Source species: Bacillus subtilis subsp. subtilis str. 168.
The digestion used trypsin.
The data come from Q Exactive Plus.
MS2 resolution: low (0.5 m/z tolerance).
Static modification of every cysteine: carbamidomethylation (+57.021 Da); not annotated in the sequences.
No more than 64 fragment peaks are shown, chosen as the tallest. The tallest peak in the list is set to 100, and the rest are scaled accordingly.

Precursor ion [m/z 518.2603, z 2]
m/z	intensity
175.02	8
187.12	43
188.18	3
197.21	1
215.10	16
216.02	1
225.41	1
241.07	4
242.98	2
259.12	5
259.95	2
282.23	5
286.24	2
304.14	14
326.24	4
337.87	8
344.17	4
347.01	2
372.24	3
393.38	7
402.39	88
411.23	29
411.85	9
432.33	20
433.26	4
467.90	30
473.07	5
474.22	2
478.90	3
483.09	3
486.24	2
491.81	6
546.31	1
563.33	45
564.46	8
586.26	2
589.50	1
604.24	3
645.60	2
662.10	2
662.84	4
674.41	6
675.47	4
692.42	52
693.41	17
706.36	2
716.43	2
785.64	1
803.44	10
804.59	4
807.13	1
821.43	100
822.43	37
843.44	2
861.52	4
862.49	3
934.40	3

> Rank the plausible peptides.
TLEEMKER
Probability: 0.99
Not ruled out: none found

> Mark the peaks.
- y6, 821.43
- y6-H2O++, 402.39
- y5, 692.42
- y4, 563.33
- a2, 187.12
- y6 13C, 822.43
- y7++, 467.90
- y6++, 411.23
- y3, 432.33
- y5 13C, 693.41
- b2, 215.10
- y2, 304.14
- y6-H2O, 803.44
- y5-H2O++, 337.87
- y4 13C, 564.46
- y1, 175.02
- y5-H2O, 674.41
- y4++, 282.23
- b7, 861.52
- y3 13C, 433.26
- b3, 344.17
- y6-H2O 13C, 804.59
- b3-H2O, 326.24
- y7, 934.40
- b7 13C, 862.49
- b5, 604.24
- b5-H2O, 586.26
- b7-H2O, 843.44

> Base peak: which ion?
m/z 821.43 is due to y6, that is, the last 6 residues (EEMKER), charge 1+.

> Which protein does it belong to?
Putative TrmH family tRNA/rRNA methyltransferase YacO (yacO, Q06753), residues 162 to 169.